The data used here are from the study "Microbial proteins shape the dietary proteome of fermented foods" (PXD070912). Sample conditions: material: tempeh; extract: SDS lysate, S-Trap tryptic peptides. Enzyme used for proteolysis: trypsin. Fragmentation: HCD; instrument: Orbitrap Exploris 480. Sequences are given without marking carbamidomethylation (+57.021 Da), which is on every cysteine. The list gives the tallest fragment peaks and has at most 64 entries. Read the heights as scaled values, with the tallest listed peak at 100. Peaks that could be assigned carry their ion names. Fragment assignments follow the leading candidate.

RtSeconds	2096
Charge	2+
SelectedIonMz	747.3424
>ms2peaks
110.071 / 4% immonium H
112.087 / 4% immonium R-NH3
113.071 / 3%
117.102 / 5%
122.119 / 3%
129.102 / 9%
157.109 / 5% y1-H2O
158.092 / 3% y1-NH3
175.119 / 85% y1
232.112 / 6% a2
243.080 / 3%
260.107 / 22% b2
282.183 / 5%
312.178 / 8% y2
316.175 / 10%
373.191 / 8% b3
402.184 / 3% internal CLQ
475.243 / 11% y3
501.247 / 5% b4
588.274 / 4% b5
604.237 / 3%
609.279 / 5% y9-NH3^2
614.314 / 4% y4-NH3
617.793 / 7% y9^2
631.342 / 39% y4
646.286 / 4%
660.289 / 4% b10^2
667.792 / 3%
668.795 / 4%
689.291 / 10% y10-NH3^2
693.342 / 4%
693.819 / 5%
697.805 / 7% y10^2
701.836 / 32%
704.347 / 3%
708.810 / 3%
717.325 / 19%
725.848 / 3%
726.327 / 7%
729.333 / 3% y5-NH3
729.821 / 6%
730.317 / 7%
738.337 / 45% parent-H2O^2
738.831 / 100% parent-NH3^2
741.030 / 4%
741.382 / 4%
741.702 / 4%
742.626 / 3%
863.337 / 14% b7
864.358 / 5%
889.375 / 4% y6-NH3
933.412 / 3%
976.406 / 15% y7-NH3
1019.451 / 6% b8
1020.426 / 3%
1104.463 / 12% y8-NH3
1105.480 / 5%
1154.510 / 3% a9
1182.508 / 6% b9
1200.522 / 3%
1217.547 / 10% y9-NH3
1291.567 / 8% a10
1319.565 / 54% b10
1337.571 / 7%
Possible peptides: {"VCLQSCDRYHR": "almost certain, 99%"}
Elemental formula: C60H96N22O19S2; Theoretical neutral mass: 1492.6664 Da; Share of listed intensity explained: 74%; Backbone bonds with an ion: 9 of 10; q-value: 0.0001